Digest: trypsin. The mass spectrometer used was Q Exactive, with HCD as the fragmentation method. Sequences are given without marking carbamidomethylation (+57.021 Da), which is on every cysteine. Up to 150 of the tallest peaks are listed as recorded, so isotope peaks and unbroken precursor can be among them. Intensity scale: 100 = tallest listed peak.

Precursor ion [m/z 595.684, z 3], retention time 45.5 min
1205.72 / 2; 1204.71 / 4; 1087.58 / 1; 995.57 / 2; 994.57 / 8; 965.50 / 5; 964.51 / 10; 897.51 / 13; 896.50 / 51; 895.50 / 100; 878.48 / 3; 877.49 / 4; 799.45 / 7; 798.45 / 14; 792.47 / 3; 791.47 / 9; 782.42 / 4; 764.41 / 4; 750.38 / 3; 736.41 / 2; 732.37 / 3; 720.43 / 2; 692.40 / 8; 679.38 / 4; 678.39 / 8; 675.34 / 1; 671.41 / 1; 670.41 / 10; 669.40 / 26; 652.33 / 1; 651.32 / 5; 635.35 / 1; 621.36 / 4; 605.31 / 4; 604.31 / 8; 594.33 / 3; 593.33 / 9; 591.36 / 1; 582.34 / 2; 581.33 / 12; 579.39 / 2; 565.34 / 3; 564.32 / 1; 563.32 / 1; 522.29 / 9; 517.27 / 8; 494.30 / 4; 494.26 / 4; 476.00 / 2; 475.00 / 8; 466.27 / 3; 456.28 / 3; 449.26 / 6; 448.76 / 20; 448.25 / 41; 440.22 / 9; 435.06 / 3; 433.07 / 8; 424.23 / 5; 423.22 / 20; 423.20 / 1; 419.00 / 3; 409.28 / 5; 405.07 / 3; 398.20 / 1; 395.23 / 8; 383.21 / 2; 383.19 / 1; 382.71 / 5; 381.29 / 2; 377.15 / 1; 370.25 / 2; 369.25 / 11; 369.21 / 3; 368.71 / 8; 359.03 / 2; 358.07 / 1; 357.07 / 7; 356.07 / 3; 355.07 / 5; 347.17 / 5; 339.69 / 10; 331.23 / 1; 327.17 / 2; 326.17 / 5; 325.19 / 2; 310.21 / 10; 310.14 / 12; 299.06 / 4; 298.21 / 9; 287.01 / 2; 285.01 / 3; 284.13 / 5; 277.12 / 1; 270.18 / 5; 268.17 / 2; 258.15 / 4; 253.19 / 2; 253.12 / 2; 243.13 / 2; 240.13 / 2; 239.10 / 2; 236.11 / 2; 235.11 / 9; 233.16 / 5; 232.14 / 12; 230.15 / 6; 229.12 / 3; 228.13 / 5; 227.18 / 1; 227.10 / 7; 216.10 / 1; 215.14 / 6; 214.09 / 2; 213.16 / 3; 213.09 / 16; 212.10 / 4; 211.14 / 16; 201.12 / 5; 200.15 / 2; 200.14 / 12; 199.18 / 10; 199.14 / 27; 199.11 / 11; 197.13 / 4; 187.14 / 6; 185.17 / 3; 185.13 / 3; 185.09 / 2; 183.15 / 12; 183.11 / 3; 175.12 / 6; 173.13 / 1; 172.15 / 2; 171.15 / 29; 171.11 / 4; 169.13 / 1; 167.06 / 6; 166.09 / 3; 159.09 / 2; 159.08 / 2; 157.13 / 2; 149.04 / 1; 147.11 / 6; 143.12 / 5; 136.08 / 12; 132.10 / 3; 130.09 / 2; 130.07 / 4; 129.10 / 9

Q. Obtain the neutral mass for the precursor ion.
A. It is 1784.030 Da, since (m/z − 1.00728) × 3 gives that value.

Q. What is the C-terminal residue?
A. Residue: leucine or isoleucine (L/I).

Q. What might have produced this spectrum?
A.
#1 VVVAPDPLVPEGRPNLL (prob. 99%)

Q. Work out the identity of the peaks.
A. 132.10 y1 | 171.15 a2 | 172.15 a2 isotope | 199.14 b2 | 200.15 b2 isotope | 227.18 y2-H2O | 268.17 int VAP | 270.18 int VVA | 284.13 int APD | 298.21 b3 | 310.14 int PDP | 310.21 int PLV | 325.19 int PNL | 369.25 b4 | 370.25 b4 isotope | 383.19 int VAPD | 423.22 int PDPL | 424.23 int PDPL isotope | 440.22 int PEGR | 448.25 y8++ | 448.76 y8++ isotope | 449.26 y8++ 2nd isotope | 456.28 y4 | 522.29 int PDPLV | 563.32 b6-H2O | 581.33 b6 | 582.34 b6 isotope | 593.33 int PLVPEG | 594.33 int PLVPEG isotope | 651.32 int PEGRPN | 652.33 int PEGRPN isotope | 669.40 y6 | 670.41 y6 isotope | 671.41 y6 2nd isotope | 678.39 b7 | 679.38 b7 isotope | 791.47 b8 | 792.47 b8 isotope | 798.45 y7 | 799.45 y7 isotope | 877.49 y8-H2O | 895.50 y8 | 896.50 y8 isotope | 897.51 y8 2nd isotope | 994.57 y9 | 995.57 y9 isotope | 1204.71 y11 | 1205.72 y11 isotope

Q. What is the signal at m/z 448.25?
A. m/z 448.25 is identified as y8++, representing the last 8 residues (PEGRPNLL), charge 2+.

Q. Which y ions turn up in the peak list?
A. y1, y4, y6, y7, y8, y9 and y11.

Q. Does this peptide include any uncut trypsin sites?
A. None.

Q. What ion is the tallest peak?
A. mz=895.50; ion=y8; description=the last 8 residues (PEGRPNLL), charge 1+